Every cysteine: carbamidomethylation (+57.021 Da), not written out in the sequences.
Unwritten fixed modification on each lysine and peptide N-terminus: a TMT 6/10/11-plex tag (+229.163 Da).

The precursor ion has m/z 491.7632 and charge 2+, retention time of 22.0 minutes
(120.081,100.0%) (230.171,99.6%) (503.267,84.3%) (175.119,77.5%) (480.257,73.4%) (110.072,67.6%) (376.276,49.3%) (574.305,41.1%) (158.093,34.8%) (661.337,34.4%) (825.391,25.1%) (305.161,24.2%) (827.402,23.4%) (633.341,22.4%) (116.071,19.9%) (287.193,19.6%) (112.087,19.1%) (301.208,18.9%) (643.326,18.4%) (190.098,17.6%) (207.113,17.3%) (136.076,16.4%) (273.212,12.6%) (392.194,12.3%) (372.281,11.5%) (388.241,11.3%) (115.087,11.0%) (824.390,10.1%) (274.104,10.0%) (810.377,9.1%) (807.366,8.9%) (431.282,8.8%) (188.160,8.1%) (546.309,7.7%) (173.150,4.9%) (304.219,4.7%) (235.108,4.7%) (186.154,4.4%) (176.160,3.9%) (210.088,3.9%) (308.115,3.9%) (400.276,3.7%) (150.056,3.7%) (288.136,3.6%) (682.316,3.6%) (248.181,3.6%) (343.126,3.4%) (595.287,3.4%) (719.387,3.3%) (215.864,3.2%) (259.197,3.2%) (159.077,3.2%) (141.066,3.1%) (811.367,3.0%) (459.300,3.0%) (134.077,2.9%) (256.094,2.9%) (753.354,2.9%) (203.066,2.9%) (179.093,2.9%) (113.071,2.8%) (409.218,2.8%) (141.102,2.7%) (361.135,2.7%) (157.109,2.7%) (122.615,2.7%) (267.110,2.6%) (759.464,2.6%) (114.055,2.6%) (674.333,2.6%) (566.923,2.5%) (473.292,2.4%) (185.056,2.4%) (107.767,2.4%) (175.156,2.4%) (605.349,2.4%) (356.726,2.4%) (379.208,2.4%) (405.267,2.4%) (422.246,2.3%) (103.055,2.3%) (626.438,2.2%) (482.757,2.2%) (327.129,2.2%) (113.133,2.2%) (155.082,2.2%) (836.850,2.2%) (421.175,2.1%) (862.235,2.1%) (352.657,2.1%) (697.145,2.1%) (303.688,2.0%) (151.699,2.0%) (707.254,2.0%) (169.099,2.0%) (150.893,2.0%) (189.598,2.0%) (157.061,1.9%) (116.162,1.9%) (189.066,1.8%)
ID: ASDASFR
Est. probability: 99%
Competing matches: nothing close
Calculated mass: 981.5082 Da
Explained intensity: 63%
Backbone bonds with an ion: 6 of 6
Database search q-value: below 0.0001
Source protein: Myosin-7B (Myh7b, A2AQP0)
Organism: Mus musculus
Precursor neutral mass: 981.512 Da
Residues the ladder does not order: none
Peak identities: 112.087 = imm(R-NH3); 120.081 = imm(F); 141.066 = internal AS-H2O; 157.109 = y1-H2O; 158.093 = y1-NH3; 159.077 = internal AS; 175.119 = y1; 185.056 = internal SD-H2O; 203.066 = internal SD; 207.113 = internal SF-CO; 230.171 = tag ion; 235.108 = internal SF; 256.094 = internal SDA-H2O; 273.212 = a1; 274.104 = internal SDA; 301.208 = b1; 305.161 = y2-NH3; 361.135 = internal SDAS; 388.241 = b2; 392.194 = y3-NH3; 409.218 = y3; 421.175 = internal DASF; 480.257 = y4; 482.757 = precursor-H2O^2; 503.267 = b3; 546.309 = a4; 574.305 = b4; 595.287 = y5; 633.341 = a5; 643.326 = b5-H2O; 661.337 = b5; 682.316 = y6

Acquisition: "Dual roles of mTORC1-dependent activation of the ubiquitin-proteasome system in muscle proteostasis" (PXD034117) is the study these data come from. The sample originates from Mus musculus. The sample: material: skeletal muscle. Digestion of the proteins employed trypsin. Spectra were acquired on Q Exactive HF.